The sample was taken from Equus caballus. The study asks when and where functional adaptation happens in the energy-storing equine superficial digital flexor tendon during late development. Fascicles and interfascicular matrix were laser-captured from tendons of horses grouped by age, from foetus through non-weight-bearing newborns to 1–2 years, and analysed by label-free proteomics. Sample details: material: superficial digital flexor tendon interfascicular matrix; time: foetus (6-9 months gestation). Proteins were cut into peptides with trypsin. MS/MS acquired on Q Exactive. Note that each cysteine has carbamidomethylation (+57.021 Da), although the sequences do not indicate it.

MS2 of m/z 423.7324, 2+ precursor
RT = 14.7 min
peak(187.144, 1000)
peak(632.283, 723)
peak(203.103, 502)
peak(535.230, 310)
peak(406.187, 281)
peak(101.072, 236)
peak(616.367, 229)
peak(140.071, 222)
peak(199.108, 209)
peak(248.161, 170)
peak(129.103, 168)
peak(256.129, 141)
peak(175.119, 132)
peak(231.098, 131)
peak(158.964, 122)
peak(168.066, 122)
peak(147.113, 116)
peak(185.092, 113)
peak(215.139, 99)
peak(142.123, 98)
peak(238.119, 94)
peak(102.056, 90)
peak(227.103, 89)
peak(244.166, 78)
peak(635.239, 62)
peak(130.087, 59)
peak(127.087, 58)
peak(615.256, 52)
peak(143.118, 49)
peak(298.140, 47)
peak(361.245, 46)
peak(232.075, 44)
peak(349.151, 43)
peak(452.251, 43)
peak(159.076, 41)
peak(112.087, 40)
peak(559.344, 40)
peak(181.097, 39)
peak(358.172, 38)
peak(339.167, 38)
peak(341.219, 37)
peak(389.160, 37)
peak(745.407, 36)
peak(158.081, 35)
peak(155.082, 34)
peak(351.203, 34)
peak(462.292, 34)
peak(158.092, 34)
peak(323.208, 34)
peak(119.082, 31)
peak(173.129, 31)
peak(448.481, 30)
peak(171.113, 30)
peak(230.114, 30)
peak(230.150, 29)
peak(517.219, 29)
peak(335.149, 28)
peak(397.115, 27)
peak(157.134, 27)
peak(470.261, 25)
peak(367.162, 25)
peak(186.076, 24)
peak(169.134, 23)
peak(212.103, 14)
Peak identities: 147.113 = y1; 248.161 = y2; 361.245 = y3; 462.292 = y4; 559.344 = y5; 616.367 = y6; 745.407 = y7; 231.098 = b2; 129.103 = y1-H2O; 130.087 = y1-NH3; 230.150 = y2-H2O; 367.162 = b4-H2O; 203.103 = a2; 238.119 = internal-GPT-H2O; 256.129 = internal-GPT; 102.056 = immonium E
ID: TEGPTITK
Reliability: very high, 99%
Elemental formula: C36H63N9O14; Theoretical neutral mass: 845.4494 Da; Precursor error: +0.9 ppm; Matched intensity: 28%; Backbone bonds with an ion: 7 of 7; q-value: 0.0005; From protein: Periostin (POSTN, F6Y0G5); Observed mass: 845.450 Da; Order taken from the database: none